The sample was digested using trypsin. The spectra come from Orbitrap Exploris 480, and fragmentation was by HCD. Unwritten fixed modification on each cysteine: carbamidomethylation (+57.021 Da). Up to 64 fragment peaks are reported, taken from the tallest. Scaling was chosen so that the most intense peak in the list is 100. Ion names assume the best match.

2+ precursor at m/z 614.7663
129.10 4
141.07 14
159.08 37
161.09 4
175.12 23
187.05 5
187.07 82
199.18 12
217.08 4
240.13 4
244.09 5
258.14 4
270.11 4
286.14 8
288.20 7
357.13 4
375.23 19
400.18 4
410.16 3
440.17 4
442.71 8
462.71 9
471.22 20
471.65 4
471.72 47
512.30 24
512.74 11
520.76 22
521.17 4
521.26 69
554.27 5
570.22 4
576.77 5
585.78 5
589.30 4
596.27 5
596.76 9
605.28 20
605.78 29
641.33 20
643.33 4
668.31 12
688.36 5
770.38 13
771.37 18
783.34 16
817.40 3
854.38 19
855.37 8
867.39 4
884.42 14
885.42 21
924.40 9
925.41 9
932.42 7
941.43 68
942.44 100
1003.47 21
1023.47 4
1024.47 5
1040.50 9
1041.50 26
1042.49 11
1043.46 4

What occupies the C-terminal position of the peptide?
Arginine, written R.

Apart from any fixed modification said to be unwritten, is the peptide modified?
Nope.

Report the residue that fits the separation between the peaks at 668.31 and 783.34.
Gap 115.03: aspartate (D), residue mass 115.03.

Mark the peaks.
y1 (175.12) | y4 (554.27) | y5 (668.31) | y6 (783.34) | y7 (854.38) | b2 (187.07) | b3-H2O (270.11) | b4-H2O (357.13) | a2 (159.08)

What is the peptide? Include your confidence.
1. ADTSADNTFMR, 0.99

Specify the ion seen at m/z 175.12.
You are looking at y1 at m/z 175.12, which corresponds to the last residue (R), charge 1+.

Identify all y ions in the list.
y1, y4, y5, y6 and y7.